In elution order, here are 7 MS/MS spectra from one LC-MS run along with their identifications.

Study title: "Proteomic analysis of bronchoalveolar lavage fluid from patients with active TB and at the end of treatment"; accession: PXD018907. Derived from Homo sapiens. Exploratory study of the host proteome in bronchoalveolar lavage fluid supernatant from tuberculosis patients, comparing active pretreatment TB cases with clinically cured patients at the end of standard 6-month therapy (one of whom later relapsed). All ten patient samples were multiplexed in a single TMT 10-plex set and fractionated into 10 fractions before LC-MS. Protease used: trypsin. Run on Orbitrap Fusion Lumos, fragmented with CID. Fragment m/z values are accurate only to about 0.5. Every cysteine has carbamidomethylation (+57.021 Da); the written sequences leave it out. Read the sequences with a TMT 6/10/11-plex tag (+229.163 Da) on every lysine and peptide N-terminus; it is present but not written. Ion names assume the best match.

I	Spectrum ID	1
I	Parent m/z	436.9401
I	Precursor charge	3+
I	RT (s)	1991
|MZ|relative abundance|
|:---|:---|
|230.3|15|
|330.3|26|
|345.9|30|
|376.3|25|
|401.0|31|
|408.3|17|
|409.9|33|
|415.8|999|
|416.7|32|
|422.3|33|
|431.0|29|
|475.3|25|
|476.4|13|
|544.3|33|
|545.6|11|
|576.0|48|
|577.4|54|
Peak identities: 376.3 (y1 +K) | 475.3 (y2 +V)
Putative peptide: RTTVM(+15.99)VK
Probability: 0.90
Mods: oxidation on M5
Order taken from the database: R1-M5

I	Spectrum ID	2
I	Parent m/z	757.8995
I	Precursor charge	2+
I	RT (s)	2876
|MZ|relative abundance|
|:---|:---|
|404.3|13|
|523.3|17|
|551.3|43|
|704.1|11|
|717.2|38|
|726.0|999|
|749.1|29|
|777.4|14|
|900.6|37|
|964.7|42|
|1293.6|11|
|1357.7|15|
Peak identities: 964.7 (y6) | 404.3 (b2 +SS) | 551.3 (b3 +F) | 777.4 (b5 +PE) | 523.3 (a3) | 749.1 (parent-H2O^2+)
Putative peptide: SSFPETM(+15.99)NK
Probability: 0.90
Mods: oxidation on M7
Order taken from the database: S1-S2, P4-E5, T6-K9

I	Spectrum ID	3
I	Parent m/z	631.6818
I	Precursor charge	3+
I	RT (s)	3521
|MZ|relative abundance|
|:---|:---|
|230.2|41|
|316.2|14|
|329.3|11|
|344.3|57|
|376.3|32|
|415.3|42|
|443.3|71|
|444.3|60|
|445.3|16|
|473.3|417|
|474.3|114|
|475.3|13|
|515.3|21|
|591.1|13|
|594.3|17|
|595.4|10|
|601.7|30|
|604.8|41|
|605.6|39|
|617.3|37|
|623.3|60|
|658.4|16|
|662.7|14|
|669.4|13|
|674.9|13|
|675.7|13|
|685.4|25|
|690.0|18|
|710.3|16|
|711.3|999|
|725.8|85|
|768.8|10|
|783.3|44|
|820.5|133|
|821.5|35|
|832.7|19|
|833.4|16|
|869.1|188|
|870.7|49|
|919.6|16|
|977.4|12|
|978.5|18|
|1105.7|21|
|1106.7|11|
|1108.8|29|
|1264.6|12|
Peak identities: 376.3 (y1 +K) | 473.3 (y2 +P) | 685.4 (y4 +PD) | 1105.7 (y7 +TYR) | 725.8 (y10^2+ +AIC) | 329.3 (b1 +V) | 444.3 (b2 +D) | 515.3 (b3 +A) | 604.8 (b8^2+) | 711.3 (b10^2+ +PD) | 445.3 (b2 isotope) | 474.3 (y2 isotope) | 1106.7 (y7 isotope)
Putative peptide: VDAICTYRPDPK
Probability: 0.99
Mods: only the fixed ones
Order taken from the database: I4-C5, T6-R8, P9-D10

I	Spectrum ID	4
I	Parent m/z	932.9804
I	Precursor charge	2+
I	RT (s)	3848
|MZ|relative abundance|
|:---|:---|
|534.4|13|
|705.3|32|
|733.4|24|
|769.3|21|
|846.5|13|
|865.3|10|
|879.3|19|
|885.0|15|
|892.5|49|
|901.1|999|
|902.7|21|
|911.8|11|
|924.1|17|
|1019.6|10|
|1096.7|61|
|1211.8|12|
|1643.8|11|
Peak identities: 534.4 (y3 +TGK) | 733.4 (y5 +AQ) | 1096.7 (y8 +SYL) | 769.3 (b4) | 1019.6 (b6 +SY)
Putative peptide: M(+15.99)NYDSYLAQTGK
Probability: 0.90
Mods: oxidation on M1
Order taken from the database: M1-D4, S5-Y6, A8-Q9, T10-K12

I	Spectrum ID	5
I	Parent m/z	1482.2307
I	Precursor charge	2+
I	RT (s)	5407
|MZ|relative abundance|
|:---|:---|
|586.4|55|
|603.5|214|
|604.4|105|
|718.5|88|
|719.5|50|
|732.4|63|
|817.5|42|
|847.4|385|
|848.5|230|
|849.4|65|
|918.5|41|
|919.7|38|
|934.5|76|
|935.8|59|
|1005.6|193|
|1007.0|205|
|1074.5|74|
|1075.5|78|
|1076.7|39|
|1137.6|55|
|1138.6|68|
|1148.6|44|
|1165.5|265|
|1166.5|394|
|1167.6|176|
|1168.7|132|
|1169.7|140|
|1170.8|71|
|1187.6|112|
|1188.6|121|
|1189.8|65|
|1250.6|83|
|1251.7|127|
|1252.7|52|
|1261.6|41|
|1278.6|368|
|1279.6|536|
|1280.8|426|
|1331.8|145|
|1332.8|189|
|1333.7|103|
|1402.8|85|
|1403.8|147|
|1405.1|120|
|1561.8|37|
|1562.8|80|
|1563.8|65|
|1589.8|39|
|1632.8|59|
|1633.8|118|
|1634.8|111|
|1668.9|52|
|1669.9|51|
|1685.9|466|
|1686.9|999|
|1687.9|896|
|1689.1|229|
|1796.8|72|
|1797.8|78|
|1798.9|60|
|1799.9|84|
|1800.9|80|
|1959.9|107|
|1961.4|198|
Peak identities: 718.5 (y4) | 817.5 (y5 +V) | 918.5 (y6 +T) | 1168.7 (y8 +YS) | 1331.8 (y9 +Y) | 1402.8 (y10 +A) | 1685.9 (y12 +PW) | 732.4 (b6) | 847.4 (b7 +D) | 934.5 (b8 +S) | 1165.5 (b10 +AC) | 1278.6 (b11 +I) | 1561.8 (b13 +PW) | 1632.8 (b14 +A) | 1668.9 (y12-NH3) | 1148.6 (b10-NH3) | 1261.6 (b11-NH3) | 1137.6 (a10) | 1250.6 (a11) | 603.5 (y3 or b5) | 1005.6 (y7 or b9) | 719.5 (y4 isotope) | 848.5 (b7 isotope) | 1669.9 (y12-NH3 isotope)
Putative peptide: SGAGTEDSACIPWAYYSTVDQVK
Probability: 0.99
Mods: only the fixed ones
Order taken from the database: S1-E6, A9-C10, P12-W13, Y16-S17, D20-K23

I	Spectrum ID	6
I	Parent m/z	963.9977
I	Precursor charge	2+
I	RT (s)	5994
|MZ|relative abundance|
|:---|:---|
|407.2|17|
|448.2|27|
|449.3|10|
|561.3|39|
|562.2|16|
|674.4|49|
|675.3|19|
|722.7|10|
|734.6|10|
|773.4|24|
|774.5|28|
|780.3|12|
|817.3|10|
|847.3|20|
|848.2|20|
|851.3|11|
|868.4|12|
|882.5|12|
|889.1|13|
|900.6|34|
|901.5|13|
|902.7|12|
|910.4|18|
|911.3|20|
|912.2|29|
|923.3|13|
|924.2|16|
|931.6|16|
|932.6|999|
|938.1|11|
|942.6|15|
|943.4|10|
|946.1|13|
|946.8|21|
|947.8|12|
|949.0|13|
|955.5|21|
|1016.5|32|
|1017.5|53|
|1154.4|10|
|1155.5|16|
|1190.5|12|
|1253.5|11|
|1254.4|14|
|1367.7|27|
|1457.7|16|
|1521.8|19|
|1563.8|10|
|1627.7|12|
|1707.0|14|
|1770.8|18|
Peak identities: 407.2 (y3 +TMR) | 911.3 (y7) | 448.2 (b2 +AF) | 561.3 (b3 +L) | 674.4 (b4 +L) | 773.4 (b5 +V) | 1016.5 (b7 +QD) | 449.3 (b2 isotope) | 562.2 (b3 isotope) | 675.3 (b4 isotope)
Putative peptide: AFLLVQDIM(+15.99)EDTMR
Probability: 0.85
Next best: AFLLVQDIMEDTM(+15.99)R (0.05)
The doubt is over which residue is modified.
Mods: oxidation on M9
Order taken from the database: A1-F2, Q6-D7, I8-D11, T12-R14

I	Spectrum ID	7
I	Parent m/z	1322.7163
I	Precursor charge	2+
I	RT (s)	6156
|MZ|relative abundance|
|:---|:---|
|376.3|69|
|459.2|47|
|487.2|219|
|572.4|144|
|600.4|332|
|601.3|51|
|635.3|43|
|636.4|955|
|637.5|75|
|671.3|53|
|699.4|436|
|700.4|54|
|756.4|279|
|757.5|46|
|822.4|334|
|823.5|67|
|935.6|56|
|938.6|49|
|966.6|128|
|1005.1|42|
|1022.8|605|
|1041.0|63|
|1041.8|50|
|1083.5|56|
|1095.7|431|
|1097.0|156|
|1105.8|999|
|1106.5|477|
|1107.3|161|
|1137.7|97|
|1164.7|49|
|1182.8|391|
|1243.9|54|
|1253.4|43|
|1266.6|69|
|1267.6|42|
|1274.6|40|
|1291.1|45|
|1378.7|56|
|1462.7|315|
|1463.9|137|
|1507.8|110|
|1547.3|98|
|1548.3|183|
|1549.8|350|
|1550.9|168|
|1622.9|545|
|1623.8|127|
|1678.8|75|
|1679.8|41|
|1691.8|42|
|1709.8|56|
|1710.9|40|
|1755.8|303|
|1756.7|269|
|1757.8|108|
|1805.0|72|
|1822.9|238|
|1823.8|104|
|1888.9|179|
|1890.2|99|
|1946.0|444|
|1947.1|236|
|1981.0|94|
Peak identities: 376.3 (y1 +K) | 636.4 (y3 +PY) | 822.4 (y4 +W) | 935.6 (y5 +L) | 1137.7 (y7 +DS) | 1266.6 (y8 +E) | 1462.7 (y10 +PV) | 1549.8 (y11 +S) | 1678.8 (y12 +E) | 1888.9 (y14 +PL) | 1946.0 (y15 +G) | 487.2 (b2 +EQ) | 600.4 (b3 +I) | 699.4 (b4 +V) | 756.4 (b5 +G) | 966.6 (b7 +PL) | 1095.7 (b8 +E) | 1182.8 (b9 +S) | 1378.7 (b11 +PV) | 1507.8 (b12 +E) | 1622.9 (b13 +D) | 1709.8 (b14 +S) | 1822.9 (b15 +L) | 1164.7 (b9-H2O) | 1691.8 (b14-H2O) | 1805.0 (b15-H2O) | 459.2 (a2) | 572.4 (a3) | 671.3 (a4) | 938.6 (a7) | 1981.0 (a16) | 1022.8 (y16^2+ or y6) | 601.3 (b3 isotope) | 637.5 (y3 isotope) | 700.4 (b4 isotope) | 757.5 (b5 isotope) | 823.5 (y4 isotope) | 1267.6 (y8 isotope) | 1550.9 (y11 isotope) | 1623.8 (b13 isotope) | 1679.8 (y12 isotope) | 1710.9 (b14 isotope) | 1823.8 (b15 isotope) | 1947.1 (y15 isotope)
Putative peptide: EQIVGPLESPVEDSLWPYK
Probability: 0.99
Mods: only the fixed ones
Order taken from the database: E1-Q2, P6-L7, P10-V11, P17-Y18